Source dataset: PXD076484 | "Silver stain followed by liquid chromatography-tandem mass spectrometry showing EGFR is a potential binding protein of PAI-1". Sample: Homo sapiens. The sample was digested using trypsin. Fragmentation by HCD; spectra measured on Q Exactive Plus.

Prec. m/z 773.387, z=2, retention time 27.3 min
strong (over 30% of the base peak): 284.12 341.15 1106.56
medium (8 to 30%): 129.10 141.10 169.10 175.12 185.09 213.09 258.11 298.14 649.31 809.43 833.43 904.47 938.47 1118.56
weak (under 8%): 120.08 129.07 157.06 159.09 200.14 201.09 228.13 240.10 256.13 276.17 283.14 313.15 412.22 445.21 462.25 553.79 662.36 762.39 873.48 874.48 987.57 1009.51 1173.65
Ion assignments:
  1106.56 y9
  341.15 b4
  284.12 b3
  213.09 b2
  185.09 a2
  175.12 y1
  809.43 y6
  169.10 internal PA
  938.47 y7
  298.14 internal PAE
  258.11 internal EAG
  141.10 internal PA-CO
  1009.51 y8
  553.79 y9^2
  256.13 a3
  662.36 y5
  313.15 a4
  159.09 immonium W
  240.10 internal EAG-H2O
  120.08 immonium F
  201.09 internal EA
  462.25 y3
  445.21 internal PAEF
  129.07 internal AG
  228.13 internal AGV
  276.17 y2
Top hit: [Delta:H(2)C(2)]-GEAGVPAEFSIWTR
Certainty: 90%
Modifications: an acetaldehyde adduct on the N-terminus
Theoretical neutral mass: 1544.7623 Da
Intensity explained: 80%
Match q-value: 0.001
Species: Homo sapiens